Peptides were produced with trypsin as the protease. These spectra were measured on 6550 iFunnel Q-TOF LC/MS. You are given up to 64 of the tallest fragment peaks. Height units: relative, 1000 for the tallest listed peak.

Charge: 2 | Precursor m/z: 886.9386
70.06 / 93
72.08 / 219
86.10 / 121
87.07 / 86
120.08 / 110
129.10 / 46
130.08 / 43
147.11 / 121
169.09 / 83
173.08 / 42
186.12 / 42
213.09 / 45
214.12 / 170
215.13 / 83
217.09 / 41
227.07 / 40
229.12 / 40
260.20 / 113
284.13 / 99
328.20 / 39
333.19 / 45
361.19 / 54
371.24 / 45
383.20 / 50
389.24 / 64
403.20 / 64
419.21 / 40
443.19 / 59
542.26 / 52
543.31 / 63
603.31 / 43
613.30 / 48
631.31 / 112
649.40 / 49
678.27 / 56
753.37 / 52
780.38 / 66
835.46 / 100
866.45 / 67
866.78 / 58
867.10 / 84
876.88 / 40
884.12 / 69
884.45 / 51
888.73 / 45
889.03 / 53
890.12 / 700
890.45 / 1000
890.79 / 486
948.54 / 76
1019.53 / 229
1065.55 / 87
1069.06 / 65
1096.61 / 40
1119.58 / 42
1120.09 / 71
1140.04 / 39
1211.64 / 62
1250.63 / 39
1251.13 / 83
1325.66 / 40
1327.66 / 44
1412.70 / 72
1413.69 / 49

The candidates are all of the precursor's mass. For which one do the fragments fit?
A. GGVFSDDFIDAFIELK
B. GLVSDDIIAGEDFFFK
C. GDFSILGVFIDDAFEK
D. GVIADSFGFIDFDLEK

Choose A, GGVFSDDFIDAFIELK. Ion matches (b and y): 12 for A, 1 for B, 1 for C and 2 for D.

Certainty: 0.99
Ion assignments:
72.08  Imm-V
86.10  Imm-L/I
120.08  Imm-F
130.08  y(1)-NH3
147.11  y(1)
186.12  a(3)
214.12  b(3)
260.20  y(2)
333.19  a(4)
361.19  b(4)
389.24  y(3)
649.40  y(5)
678.27  b(7)
780.38  y(13) 2+
835.46  y(7)
948.54  y(8)
1325.66  y(11)
1412.70  y(12)